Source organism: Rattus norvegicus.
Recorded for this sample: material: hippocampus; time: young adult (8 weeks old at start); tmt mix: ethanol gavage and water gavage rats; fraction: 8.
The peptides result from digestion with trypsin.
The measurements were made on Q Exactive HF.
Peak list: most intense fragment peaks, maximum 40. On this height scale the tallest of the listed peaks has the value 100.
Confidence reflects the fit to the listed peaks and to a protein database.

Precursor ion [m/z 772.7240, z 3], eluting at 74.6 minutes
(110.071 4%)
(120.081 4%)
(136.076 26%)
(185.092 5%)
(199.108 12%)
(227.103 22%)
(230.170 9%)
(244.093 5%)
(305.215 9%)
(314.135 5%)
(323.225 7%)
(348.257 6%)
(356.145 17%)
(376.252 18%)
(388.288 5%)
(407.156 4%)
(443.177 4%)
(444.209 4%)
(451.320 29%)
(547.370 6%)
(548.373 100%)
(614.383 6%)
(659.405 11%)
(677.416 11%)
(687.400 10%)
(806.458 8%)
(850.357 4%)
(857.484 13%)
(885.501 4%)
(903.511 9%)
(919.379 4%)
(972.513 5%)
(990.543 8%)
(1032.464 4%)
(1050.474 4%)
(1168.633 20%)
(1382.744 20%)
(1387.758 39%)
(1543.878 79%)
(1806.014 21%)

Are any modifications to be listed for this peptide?
Yes, the following: a TMTpro tag on K17.

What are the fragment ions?
  451.320 y1
  548.373 y2
  677.416 y3
  806.458 y4
  903.511 y5
  990.543 y6
  444.209 b4
  850.357 b7
  1050.474 b9
  659.405 y3-H2O
  885.501 y5-H2O
  919.379 b8-H2O
  1032.464 b9-H2O
  314.135 int SPE
  356.145 int PEE
  407.156 int NEY
  443.177 int SPEE
  136.076 Imm-Y
  305.215 tag ion

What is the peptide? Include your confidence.
VTNEYNESLLYSPEEPK[TMTpro]
Match confidence: high, 99%
Other contenders: none close

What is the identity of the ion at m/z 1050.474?
m/z 1050.474 is assigned as b9, that is, the first 9 residues (VTNEYNESL), charge 1+.